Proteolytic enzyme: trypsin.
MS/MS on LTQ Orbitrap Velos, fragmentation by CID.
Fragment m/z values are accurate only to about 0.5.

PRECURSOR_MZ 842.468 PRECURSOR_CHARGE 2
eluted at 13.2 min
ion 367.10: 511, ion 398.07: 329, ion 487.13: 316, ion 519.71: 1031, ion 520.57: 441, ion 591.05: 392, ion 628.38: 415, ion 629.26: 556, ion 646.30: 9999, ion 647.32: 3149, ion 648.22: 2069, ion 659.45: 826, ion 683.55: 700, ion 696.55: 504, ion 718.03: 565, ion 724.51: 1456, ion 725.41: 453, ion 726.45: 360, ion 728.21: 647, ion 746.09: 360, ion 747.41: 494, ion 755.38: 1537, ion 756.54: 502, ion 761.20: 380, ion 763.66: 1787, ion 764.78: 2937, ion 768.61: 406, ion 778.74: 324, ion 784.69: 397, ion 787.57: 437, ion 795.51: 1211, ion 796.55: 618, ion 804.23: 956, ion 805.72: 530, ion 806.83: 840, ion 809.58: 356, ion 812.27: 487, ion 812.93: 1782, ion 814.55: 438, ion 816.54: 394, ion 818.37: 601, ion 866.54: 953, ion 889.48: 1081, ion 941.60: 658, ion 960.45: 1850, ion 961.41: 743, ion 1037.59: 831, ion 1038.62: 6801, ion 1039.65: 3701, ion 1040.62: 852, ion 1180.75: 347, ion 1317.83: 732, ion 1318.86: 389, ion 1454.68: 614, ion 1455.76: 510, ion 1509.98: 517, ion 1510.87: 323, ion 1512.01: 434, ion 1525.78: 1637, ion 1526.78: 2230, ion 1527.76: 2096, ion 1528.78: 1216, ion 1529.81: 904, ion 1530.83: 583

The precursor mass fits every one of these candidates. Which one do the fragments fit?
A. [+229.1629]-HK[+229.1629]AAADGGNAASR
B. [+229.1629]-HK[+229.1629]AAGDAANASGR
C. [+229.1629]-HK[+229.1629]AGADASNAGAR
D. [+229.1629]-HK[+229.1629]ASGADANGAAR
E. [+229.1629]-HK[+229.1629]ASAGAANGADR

Answer: B
b and y ion matches: 12 for A, 20 for B, 13 for C, 9 for D and 9 for E.

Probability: 0.99
Assignments: 367.10 = b1, 487.13 = y5-NH3, 519.71 = b6²⁺, 628.38 = y7-H2O, 629.26 = y7-NH3, 646.30 = y7, 647.32 = y7 M+1, 659.45 = y12²⁺, 696.55 = a2, 724.51 = b2, 725.41 = b2 M+1, 755.38 = b12²⁺, 795.51 = b3, 796.55 = b3 M+1, 818.37 = y9, 866.54 = b4, 889.48 = y10, 960.45 = y11, 961.41 = y11 M+1, 1038.62 = b6, 1039.65 = b6 M+1, 1180.75 = b8, 1317.83 = y12, 1318.86 = y12 M+1